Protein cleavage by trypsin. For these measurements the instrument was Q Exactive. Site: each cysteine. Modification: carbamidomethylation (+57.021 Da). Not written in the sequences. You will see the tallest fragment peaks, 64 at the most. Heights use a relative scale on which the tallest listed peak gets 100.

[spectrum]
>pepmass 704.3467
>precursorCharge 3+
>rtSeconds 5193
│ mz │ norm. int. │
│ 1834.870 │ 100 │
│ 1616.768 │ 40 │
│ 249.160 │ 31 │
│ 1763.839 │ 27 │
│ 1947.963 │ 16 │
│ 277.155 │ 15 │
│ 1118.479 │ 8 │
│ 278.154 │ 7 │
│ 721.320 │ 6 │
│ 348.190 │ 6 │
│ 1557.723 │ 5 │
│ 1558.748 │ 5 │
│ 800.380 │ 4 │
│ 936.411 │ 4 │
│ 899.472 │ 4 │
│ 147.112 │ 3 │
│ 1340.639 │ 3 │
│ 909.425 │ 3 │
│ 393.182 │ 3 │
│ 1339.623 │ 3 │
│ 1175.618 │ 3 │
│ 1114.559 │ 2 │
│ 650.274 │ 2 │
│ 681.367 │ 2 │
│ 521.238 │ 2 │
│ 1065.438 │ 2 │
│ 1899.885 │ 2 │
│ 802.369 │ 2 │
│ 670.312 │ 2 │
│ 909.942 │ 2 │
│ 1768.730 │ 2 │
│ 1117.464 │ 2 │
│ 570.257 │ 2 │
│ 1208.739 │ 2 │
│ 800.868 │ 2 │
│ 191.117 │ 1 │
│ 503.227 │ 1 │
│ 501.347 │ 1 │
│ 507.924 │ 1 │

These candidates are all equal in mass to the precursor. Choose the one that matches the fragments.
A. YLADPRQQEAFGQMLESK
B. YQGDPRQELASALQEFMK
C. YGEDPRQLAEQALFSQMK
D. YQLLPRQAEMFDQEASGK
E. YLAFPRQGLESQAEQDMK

E, peptide YLAFPRQGLESQAEQDMK. Matched b and y ion counts: 6 for A, 3 for B, 3 for C, 2 for D and 15 for E.

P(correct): 0.99
Interpreted peaks: 147.11 is y1+; 249.16 is a2+; 277.16 is b2+; 278.15 is y2+; 348.19 is b3+; 393.18 is y3+; 503.23 is y4-H2O+; 521.24 is y4+; 650.27 is y5+; 681.37 is PRQGLE internal; 721.32 is y6+; 800.38 is y14-NH3++; 909.43 is y16-NH3++; 936.41 is y8+; 1065.44 is y9+; 1175.62 is b10+; 1616.77 is y14+; 1763.84 is y15+; 1834.87 is y16+; 1947.96 is y17+